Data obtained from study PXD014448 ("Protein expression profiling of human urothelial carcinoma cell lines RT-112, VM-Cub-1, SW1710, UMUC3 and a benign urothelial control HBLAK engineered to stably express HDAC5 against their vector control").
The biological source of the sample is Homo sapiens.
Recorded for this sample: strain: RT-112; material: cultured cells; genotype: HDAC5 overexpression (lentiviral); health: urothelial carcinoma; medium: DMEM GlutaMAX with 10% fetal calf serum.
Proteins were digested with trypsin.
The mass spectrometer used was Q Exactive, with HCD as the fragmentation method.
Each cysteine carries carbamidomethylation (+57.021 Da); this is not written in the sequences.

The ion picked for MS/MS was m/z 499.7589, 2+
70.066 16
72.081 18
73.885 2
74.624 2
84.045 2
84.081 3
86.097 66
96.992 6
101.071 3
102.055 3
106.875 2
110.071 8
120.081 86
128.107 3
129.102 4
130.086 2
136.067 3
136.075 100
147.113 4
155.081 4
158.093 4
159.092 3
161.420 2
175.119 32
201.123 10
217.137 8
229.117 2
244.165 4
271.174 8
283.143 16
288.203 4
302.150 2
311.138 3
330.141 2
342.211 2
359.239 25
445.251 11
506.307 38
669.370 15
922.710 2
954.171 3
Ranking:
1) [Gln->pyro-Glu]-QAFYFALR (0.99)
Molecular formula: C50H67N11O11
Explained intensity: 77%
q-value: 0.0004
Precursor neutral mass: 997.503 Da
Ion assignments:
136.08 imm. Y
120.08 imm. F
86.10 imm. L/I
506.31 y(4)
175.12 y(1)
359.24 y(3)
283.14 int(FY-CO)
669.37 y(5)
271.17 y(2)-NH3
158.09 y(1)-NH3
288.20 y(2)
155.08 a(2)
311.14 int(FY)
101.07 imm. Q
342.21 y(3)-NH3
330.14 b(3)
302.15 a(3)
84.05 a(1)